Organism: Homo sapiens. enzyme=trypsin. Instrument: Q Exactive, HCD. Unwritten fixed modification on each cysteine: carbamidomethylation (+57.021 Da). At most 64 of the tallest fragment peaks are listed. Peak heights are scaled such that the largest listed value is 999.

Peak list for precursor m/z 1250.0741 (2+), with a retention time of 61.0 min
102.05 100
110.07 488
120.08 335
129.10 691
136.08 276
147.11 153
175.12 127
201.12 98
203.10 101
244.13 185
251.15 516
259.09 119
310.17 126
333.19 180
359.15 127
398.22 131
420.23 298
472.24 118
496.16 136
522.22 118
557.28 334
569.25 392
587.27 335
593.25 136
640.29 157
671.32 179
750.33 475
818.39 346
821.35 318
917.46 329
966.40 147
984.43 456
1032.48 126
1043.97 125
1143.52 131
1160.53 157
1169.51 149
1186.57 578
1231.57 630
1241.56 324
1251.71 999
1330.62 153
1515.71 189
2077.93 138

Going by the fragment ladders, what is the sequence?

Given a precursor m/z of 1250.0741 and a charge of 2+, the neutral mass equals 2498.134 Da.

Starting from water plus a proton (19.018), the y series reads from the C-terminus:
y1 147.11: +128.09 = K
y2 333.19: +186.08 = W
y3 420.23: +87.04 = S
y4 557.28: +137.05 = H
y5 671.32: +114.04 = N
y6 818.39: +147.07 = F
y7 917.46: +99.07 = V
y8 1032.48: +115.02 = D
y9 1160.53: +128.05 = Q
y10 1231.57: +71.04 = A
y 1515.71: +284.14 = perhaps F + H, or Q + R (order unknown)
How far from the last y ion to MH+? 983.43 = an unread stretch

b series, N-terminal end first, starting from the mass of a proton (1.007):
b 472.24: +471.23 = an unread stretch
b 587.27: +115.03 = D
b 750.33: +163.06 = Y
b 821.35: +71.02 = A
b 984.43: +163.08 = Y
b 1169.51: +185.08 = perhaps A + N, or G + Q (order unknown)

Across the two ladders, b 1169.51 to the complement of y 1231.57: 99.07 = V

Reading, N- to C-terminus: (471.23 Da)DYAY(185.08 Da)VAQDVFNHSWK (unresolved stretches are given as masses).

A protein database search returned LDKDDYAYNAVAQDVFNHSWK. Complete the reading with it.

Gap 471.23 -> LDKD (471.233)
Gap 185.08 -> NA (185.080)
The whole peptide comes to 2498.150 Da, against 2498.134 measured.

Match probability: 90%
Annotation:
* 147.11 = y1
* 333.19 = y2
* 420.23 = y3
* 557.28 = y4
* 671.32 = y5
* 818.39 = y6
* 917.46 = y7
* 1032.48 = y8
* 1160.53 = y9
* 1231.57 = y10
* 1515.71 = y13
* 472.24 = b4
* 587.27 = b5
* 750.33 = b6
* 821.35 = b7
* 984.43 = b8
* 1169.51 = b10
* 129.10 = y1-H2O
* 1143.52 = y9-NH3
* 569.25 = b5-H2O
* 966.40 = b8-H2O
* 201.12 = a2
* 1241.56 = precursor-NH3++
* 244.13 = int. DK
* 359.15 = int. DKD
* 522.22 = int. KDDY
* 110.07 = H immonium
* 120.08 = F immonium
* 136.08 = Y immonium